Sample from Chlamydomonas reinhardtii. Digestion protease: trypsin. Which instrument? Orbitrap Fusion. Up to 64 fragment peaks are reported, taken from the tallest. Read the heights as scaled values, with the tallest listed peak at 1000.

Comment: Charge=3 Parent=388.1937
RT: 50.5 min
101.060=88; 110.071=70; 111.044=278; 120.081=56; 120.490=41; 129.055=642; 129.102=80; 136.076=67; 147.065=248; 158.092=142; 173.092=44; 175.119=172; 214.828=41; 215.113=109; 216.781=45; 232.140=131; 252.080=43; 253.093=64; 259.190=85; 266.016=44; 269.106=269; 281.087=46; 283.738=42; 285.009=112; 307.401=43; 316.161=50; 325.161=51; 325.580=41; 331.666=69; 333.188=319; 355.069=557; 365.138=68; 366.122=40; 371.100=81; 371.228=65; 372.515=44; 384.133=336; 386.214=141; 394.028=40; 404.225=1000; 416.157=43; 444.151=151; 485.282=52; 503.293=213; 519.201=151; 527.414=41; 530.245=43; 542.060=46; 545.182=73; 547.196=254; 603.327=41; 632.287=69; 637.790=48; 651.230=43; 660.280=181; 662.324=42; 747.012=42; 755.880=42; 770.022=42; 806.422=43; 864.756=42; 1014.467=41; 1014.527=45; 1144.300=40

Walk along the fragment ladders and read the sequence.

From precursor m/z 388.1937 and charge 3+, the neutral mass comes to 1161.559 Da.

Reading the y ions from the C-terminus, with water plus a proton (19.018) as the start:
y1 175.119: +156.101 = R
y2 232.140: +57.021 = G
y3 333.188: +101.048 = T
y4 404.225: +71.037 = A
y5 503.293: +99.068 = V
The gap from the last y ion to the whole peptide (MH+) is 659.27, which corresponds to a gap (residues unknown)

b ions: N-terminus first, starting mass one proton (1.007):
b2 269.106: +268.099 = a mass that would fit H + M
b3 384.133: +115.027 = D
b4 547.196: +163.063 = Y
b5 660.280: +113.084 = L/I

Result: [gap 268.099]DYLVATGR, incomplete where a mass is shown. L stands for leucine or isoleucine, which have the same mass.

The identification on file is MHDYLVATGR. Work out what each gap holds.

Gap 268.099 -> MH (268.099)
Whole peptide: calculated 1161.560 Da, measured 1161.559.

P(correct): 99%
Ion assignments: 175.119 -> y_1 +R, 232.140 -> y_2 +G, 333.188 -> y_3 +T, 404.225 -> y_4 +A, 503.293 -> y_5 +V, 269.106 -> b_2 +MH, 384.133 -> b_3 +D, 547.196 -> b_4 +Y, 660.280 -> b_5 +L, 158.092 -> y_1-NH3, 215.113 -> y_2-NH3, 316.161 -> y_3-NH3, 386.214 -> y_4-H2O, 485.282 -> y_5-H2O, 366.122 -> b_3-H2O, 519.201 -> a_4, 632.287 -> a_5, 173.092 -> int(AT), 253.093 -> int(HD), 416.157 -> int(HDY), 110.071 -> immonium H, 136.076 -> immonium Y